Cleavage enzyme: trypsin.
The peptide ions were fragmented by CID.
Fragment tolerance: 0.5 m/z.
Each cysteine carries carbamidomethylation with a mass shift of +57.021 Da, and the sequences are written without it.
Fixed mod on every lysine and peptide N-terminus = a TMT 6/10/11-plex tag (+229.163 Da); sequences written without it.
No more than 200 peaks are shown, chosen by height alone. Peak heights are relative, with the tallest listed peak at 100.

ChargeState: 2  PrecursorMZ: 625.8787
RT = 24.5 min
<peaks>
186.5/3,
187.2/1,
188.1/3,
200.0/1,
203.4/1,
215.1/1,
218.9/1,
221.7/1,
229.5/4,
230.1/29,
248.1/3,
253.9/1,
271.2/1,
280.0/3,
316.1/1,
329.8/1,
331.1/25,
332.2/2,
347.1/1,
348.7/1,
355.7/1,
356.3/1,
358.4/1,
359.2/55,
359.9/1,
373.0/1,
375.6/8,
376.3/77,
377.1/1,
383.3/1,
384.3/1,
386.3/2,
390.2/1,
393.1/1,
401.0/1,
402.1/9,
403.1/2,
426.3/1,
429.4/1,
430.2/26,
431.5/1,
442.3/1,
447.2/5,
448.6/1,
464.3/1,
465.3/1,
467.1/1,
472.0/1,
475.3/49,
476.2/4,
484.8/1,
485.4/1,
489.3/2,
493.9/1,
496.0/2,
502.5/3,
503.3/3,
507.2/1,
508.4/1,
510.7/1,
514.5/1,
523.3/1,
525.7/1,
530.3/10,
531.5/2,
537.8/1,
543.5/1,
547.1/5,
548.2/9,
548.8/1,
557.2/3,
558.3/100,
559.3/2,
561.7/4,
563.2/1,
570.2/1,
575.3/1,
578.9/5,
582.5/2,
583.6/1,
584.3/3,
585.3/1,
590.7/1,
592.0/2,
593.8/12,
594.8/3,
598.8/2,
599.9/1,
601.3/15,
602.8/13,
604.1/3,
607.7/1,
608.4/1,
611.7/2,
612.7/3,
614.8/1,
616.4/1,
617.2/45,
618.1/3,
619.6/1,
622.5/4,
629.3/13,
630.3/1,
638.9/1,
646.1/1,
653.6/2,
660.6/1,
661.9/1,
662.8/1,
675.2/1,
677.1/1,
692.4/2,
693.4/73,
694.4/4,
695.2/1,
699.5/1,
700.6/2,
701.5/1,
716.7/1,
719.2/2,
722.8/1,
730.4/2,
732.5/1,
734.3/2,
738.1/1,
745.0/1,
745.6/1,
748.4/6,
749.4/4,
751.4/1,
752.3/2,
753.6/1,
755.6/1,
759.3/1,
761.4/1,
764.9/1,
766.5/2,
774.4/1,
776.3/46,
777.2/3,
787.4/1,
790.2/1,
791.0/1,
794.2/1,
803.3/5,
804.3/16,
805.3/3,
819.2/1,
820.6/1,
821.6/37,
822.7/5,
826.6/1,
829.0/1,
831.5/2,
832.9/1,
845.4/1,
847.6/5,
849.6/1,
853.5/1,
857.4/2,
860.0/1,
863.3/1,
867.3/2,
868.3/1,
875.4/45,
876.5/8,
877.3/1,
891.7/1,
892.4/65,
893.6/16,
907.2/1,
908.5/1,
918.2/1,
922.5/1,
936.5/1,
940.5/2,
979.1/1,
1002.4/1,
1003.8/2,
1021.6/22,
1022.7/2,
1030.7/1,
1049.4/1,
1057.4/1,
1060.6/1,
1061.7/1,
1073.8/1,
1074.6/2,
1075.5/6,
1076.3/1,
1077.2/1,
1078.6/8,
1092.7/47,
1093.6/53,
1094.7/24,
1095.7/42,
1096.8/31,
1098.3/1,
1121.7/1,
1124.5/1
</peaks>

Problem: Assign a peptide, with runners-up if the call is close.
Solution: EAQAFVK
Certainty: near certain
Also possible: none

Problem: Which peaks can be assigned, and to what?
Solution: 376.3: y1, 475.3: y2, 622.5: y3, 693.4: y4, 821.6: y5, 892.4: y6, 359.2: b1, 430.2: b2, 558.3: b3, 629.3: b4, 776.3: b5, 875.4: b6, 857.4: b6-H2O, 331.1: a1, 402.1: a2, 530.3: a3, 601.3: a4, 748.4: a5, 617.2: prec-H2O²⁺, 377.1: y1 13C, 476.2: y2 13C, 559.3: b3 13C, 630.3: b4 13C, 694.4: y4 13C, 777.2: b5 13C, 822.7: y5 13C, 876.5: b6 13C, 893.6: y6 13C

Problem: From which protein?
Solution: Protein unc-13 homolog D (Unc13d, B2RUP2, Mus musculus), residues 1065 to 1071.

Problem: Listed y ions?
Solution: y1, y2, y3, y4, y5 and y6.